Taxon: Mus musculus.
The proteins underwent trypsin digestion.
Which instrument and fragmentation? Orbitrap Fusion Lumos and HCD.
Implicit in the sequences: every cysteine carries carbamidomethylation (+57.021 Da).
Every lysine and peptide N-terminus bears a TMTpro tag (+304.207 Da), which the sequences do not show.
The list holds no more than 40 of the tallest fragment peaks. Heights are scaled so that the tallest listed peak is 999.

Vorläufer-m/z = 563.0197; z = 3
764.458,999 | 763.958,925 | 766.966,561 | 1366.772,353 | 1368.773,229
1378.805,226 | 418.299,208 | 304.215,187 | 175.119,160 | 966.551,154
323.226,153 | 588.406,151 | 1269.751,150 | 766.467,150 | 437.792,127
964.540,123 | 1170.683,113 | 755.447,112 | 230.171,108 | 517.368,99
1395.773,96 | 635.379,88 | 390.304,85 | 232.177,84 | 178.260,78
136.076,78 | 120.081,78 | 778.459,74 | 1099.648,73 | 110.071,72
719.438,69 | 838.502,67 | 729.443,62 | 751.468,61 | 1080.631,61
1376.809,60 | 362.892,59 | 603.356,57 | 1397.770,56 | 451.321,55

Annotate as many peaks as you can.
136.08 immonium Y, 175.12 y1, 304.22 y2++, 390.30 a1, 418.30 b1, 517.37 b2, 588.41 b3, 635.38 y8++, 719.44 y3-NH3, 751.47 b4, 838.50 b5, 1080.63 b7, 1099.65 y6, 1170.68 y7, 1269.75 y8

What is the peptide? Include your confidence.
IVAYSIEKR (confident)

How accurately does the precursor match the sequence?
By calculation the m/z is 563.0181, which means an error of +2.8 ppm.

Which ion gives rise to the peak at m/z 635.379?
m/z 635.379 is assigned as y8++, that is, the last 8 residues (VAYSIEKR), charge 2+.

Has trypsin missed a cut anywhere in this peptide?
1 missed: after K8.

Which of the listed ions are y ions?
y1, y2, y6, y7 and y8.